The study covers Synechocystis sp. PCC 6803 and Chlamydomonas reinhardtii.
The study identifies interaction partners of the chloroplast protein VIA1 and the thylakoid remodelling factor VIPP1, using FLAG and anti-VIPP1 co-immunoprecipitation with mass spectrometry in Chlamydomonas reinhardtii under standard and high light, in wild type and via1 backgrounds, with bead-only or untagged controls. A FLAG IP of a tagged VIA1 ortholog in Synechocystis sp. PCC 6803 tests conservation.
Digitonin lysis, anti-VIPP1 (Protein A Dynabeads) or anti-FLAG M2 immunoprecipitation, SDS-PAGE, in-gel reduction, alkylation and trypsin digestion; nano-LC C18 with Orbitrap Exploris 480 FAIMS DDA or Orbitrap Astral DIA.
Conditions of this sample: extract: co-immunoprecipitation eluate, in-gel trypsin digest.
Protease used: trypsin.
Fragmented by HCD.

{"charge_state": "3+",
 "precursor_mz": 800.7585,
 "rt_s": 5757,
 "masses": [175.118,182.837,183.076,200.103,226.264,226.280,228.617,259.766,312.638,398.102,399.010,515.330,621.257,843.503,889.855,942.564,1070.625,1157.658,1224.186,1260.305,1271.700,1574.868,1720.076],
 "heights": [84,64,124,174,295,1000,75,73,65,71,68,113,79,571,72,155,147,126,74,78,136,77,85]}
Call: AQYGNSPLQGLNSQVTNLNLIR
Conf.: fairly high
Modifications: none | Calculated mass: 2399.2557 Da | Bond coverage: 9 of 21 | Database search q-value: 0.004 | Observed mass: 2399.254 Da | Specificity: one end was not made by the enzyme | Residues the ladder does not order: A1-Q2, Y3-S6, P7-L11, T16-L18, N19-I21
What each peak is: 175.118 y1; 183.076 b2-NH3; 200.103 b2; 515.330 y4; 621.257 b6; 843.503 y7; 942.564 y8; 1070.625 y9; 1157.658 y10; 1271.700 y11